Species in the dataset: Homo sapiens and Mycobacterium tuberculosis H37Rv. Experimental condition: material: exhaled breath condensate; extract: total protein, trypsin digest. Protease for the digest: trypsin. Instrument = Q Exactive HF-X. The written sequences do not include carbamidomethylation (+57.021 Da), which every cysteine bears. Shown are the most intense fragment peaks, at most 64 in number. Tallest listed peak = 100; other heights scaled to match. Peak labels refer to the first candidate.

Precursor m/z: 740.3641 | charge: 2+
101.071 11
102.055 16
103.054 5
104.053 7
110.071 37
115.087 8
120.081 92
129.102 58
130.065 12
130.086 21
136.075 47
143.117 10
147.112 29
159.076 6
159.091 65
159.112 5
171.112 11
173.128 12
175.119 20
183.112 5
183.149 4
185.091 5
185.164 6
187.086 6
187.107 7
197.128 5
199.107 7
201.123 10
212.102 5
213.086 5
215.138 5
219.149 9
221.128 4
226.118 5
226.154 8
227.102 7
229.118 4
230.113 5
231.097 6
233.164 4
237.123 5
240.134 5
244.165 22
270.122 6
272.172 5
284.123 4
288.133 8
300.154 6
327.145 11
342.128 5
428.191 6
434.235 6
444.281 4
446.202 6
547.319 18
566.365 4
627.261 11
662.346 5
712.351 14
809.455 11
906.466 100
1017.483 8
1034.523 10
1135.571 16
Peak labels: 906.466 -> y8, 120.081 -> F immonium, 159.091 -> W immonium, 175.119 -> y1, 547.319 -> y5, 1135.571 -> y10, 327.145 -> b3-H2O, 101.071 -> Q immonium, 1034.523 -> y9, 201.123 -> int(DL-CO), 288.133 -> int(TW), 270.122 -> int(TW-H2O), 446.202 -> b4, 300.154 -> int(DLA), 434.235 -> y4, 428.191 -> b4-H2O, 159.076 -> b2, 212.102 -> int(TQ-H2O), 226.118 -> int(QP), 662.346 -> y6, 230.113 -> int(TQ), 229.118 -> int(DL)
Assignment: GTWTQPFDLASTR (almost certain)
Formula: C66H98N18O21; Theoretical neutral mass: 1478.7154 Da; Mass error: -1.2 ppm; Matched intensity: 47%; Protein: Corticosteroid-binding globulin (SERPINA6, P08185); Protein positions: 205-217; Taxon: Homo sapiens; Neutral mass: 1478.714 Da; Stretches of unproven order: G1-T2, P6-F7, A10-T12